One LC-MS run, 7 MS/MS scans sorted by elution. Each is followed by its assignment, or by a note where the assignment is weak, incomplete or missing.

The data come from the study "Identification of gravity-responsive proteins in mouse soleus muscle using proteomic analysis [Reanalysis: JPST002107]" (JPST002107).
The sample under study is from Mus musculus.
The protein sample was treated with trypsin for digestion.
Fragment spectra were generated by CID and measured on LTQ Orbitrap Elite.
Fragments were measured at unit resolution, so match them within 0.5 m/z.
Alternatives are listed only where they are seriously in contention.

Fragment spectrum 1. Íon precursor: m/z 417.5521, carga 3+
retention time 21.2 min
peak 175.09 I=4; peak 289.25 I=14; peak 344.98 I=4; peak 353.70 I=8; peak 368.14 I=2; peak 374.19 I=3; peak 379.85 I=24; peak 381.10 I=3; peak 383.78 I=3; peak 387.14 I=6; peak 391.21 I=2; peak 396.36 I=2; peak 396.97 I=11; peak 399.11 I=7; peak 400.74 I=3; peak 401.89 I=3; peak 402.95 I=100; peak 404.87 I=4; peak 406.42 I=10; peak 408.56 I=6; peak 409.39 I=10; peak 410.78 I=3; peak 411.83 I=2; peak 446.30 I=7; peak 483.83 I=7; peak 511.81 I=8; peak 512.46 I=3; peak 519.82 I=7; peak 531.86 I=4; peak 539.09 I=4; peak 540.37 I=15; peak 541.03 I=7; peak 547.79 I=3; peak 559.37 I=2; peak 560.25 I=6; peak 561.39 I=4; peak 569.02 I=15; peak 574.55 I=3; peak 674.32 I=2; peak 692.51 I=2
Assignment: GGNMK[+57.0215]EVFRR
Confidence in the match: tentative
Could also be: GGNM[+57.0215]KEVFRR (doubtful)
Too few site-determining ions to place the modification firmly.
Peak assignments, taking the likeliest candidate:
ion	m/z
y1	175.09
y4^2	289.25
y6^2	446.30
y7^2	511.81
y8^2	569.02
y8^3	379.85
b6	674.32
b7^2	387.14

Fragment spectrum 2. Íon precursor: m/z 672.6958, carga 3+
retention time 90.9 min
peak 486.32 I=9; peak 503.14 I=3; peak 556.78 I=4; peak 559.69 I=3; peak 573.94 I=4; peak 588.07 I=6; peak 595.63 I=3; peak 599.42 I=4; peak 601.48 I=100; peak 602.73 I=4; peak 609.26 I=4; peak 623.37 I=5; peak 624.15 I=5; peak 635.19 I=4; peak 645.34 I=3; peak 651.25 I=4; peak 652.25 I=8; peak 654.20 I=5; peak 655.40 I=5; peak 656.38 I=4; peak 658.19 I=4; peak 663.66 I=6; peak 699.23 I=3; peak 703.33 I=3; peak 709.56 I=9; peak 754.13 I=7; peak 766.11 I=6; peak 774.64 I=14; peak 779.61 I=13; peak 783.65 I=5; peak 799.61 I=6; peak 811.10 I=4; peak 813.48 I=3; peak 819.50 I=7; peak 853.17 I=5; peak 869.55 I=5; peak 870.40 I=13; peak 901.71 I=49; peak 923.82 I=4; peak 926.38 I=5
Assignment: ITPFEEK[+57.0215]MIAEAIPELK
Confidence in the match: doubtful
Could also be: ITPFE[+57.0215]EKMIAEAIPELK (doubtful); ITPFEEKM[+57.0215]IAEAIPELK (doubtful); ITPFEE[+57.0215]KMIAEAIPELK (doubtful)
Too few site-determining ions to place the modification firmly.
Peak assignments, taking the likeliest candidate:
ion	m/z
y4	486.32
y5	599.42
y7	799.61
y13^2	779.61
y15^2	901.71
y15^3	601.48
b12^2	709.56

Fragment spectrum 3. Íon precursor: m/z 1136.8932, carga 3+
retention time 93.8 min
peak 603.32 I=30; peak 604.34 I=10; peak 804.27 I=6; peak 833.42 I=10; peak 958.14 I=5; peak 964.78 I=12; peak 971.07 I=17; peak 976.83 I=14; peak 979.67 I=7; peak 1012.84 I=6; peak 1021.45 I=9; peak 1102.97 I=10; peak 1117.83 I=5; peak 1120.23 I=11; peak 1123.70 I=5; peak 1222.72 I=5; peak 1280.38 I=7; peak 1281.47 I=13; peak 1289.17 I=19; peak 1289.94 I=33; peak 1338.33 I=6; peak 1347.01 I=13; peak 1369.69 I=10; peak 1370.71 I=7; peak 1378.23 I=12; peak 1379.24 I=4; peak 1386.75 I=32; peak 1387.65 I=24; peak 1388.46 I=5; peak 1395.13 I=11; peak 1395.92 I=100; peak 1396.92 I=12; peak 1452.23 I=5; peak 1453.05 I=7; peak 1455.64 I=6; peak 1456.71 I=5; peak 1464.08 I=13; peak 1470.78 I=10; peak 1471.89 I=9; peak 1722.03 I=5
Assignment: C[+39.9949]VIKHPNGTQETILLNHTFNETQIEWFR
Confidence in the match: doubtful
Peak assignments:
ion	m/z
y7	979.67
y9	1222.72
y10	1369.69
y11	1470.78
y13	1722.03
y21^2	1289.17
y23^2	1395.13
b24^2	1386.75
y21-H2O^2	1280.38
b5-H2O	603.32
b5-H2O 13C	604.34
y10 13C	1370.71
y11 13C	1471.89

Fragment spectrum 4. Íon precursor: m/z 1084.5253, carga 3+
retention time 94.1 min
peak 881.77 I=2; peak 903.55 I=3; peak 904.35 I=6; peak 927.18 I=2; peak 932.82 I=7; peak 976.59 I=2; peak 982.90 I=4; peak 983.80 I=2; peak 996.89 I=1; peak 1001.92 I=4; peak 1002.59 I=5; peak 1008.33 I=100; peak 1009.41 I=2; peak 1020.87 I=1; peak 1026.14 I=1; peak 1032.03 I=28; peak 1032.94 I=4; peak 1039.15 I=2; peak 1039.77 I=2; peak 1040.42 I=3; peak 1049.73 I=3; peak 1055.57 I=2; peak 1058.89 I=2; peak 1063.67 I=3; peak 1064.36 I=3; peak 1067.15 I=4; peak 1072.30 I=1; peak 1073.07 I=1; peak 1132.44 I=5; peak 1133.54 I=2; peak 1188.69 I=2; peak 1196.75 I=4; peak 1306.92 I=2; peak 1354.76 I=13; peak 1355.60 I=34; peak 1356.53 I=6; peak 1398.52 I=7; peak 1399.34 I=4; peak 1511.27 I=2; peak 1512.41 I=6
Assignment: SAAPESPGYQWLSDGSGVFEIAEASGVRPGTK picked at isotope +1
Confidence in the match: doubtful
Could also be: SAAPESPGYQ[+0.9840]WLSDGSGVFEIAEASGVRPGTK (doubtful)
Peak assignments, taking the likeliest candidate:
ion	m/z
y18^2	881.77
y26^2	1354.76
y27^2	1398.52
y29^2	1511.27

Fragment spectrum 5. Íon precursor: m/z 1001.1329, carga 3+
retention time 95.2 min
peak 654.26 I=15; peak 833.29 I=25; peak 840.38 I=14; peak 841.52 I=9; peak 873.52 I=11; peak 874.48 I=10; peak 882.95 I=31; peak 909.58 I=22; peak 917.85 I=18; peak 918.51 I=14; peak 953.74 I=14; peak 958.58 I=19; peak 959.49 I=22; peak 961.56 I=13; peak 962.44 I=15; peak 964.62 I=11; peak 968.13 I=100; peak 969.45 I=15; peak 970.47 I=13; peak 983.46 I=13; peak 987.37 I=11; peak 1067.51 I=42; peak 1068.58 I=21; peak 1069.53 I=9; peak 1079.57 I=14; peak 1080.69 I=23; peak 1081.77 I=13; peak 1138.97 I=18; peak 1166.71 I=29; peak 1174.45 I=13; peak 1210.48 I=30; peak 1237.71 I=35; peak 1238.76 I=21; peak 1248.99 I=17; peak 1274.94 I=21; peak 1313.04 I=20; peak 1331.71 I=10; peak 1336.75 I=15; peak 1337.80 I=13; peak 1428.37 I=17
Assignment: TGNPSHIGSIDPNC[+57.0215]DVVAVVQDAFEC[+57.0215]AK picked at isotope +1
Confidence in the match: tentative
Could also be: TGNPSHIGSIDPN[+0.9840]C[+57.0215]DVVAVVQDAFEC[+57.0215]AK (doubtful); TGN[+0.9840]PSHIGSIDPNC[+57.0215]DVVAVVQDAFEC[+57.0215]AK (doubtful)
Peak assignments, taking the likeliest candidate:
ion	m/z
y5	654.26
y7	840.38
y9	1067.51
y10	1166.71
y11	1237.71
y12	1336.75
y17^2	961.56
b10	964.62
b11	1079.57
b18^2	917.85
b23^2	1174.45
b17-H2O^2	873.52
b19-H2O^2	958.58
b16^2 or b9-H2O	833.29
y7 13C	841.52
y9 13C	1068.58
y11 13C	1238.76
y12 13C	1337.80

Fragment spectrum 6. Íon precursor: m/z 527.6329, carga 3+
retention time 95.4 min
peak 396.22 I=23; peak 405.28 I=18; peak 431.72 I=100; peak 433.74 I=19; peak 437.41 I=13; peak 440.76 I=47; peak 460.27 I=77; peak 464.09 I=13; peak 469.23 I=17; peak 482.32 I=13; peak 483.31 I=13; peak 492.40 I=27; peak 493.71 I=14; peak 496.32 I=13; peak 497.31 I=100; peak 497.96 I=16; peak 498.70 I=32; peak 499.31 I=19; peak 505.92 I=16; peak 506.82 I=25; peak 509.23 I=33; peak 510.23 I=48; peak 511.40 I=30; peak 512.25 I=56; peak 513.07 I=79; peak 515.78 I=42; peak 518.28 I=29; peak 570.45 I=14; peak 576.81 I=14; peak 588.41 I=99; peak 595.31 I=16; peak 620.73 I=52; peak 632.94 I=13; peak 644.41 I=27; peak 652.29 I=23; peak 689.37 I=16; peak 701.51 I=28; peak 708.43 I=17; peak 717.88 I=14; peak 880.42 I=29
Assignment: not identified

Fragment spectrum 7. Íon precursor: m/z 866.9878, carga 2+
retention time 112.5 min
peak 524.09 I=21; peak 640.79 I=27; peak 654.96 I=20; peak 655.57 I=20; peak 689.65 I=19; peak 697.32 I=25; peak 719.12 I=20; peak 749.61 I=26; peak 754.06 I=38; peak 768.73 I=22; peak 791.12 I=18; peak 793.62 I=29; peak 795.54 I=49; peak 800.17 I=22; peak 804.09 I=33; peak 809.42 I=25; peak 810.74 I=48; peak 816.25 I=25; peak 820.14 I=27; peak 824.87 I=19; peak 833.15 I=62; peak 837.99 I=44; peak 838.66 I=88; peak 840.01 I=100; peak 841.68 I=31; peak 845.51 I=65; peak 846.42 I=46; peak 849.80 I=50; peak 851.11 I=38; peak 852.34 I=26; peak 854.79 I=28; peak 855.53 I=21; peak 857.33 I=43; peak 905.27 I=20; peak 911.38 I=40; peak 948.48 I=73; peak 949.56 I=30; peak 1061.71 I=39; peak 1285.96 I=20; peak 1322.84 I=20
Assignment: ILLANFLAQTEALM[+57.0215]K
Confidence in the match: tentative
Could also be: ILLANFLAQTE[+57.0215]ALMK (doubtful); ILLANFLAQTEALMK[+57.0215] (doubtful)
Too few site-determining ions to place the modification firmly.
Peak assignments, taking the likeliest candidate:
ion	m/z
y6	749.61
y8	948.48
y9	1061.71
y11	1322.84
y12^2	697.32
y13^2	754.06
y14^2	810.74
b12	1285.96
b6-NH3	655.57
b8-H2O	838.66
y8 13C	949.56